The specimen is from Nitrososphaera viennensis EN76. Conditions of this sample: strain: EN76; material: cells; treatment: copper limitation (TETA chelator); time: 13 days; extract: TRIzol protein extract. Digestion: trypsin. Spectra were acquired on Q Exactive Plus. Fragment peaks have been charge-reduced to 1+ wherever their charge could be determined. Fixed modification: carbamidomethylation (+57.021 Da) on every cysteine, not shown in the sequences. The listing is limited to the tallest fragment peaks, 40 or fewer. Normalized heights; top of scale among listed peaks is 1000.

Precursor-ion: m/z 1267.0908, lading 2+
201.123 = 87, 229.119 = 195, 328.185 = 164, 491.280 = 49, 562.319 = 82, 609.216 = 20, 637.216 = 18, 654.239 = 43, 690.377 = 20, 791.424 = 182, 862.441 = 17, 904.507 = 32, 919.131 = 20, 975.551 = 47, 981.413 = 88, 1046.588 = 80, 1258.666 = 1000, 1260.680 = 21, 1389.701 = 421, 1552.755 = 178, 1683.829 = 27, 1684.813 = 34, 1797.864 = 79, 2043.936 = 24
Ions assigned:
- 491.280: y5
- 562.319: y6
- 690.377: y7
- 791.424: y8
- 904.507: y9
- 975.551: y10
- 1046.588: y11
- 1258.666: y13
- 1389.701: y14
- 1552.755: y15
- 1683.829: y16
- 1797.864: y17
- 229.119: b2
- 328.185: b3
- 981.413: b9
- 201.123: a2
Best match: DIVYGGMNMYMPDAAITQAGSTVK (confidence 99%)
Modifications: none
Elemental formula: C109H173N27O36S3
Calculated mass: 2532.1699 Da
Precursor mass error: -1.1 ppm
Intensity explained: 93%
Bond coverage: 14 of 23
From protein: Blue (type 1) copper domain-containing protein (NVIE_024190, A0A060HJE2)
Position in protein: 192-215
Measured neutral mass: 2532.167 Da
Stretches of unproven order: D1-I2, Y4-M7, P12-D13, G20-K24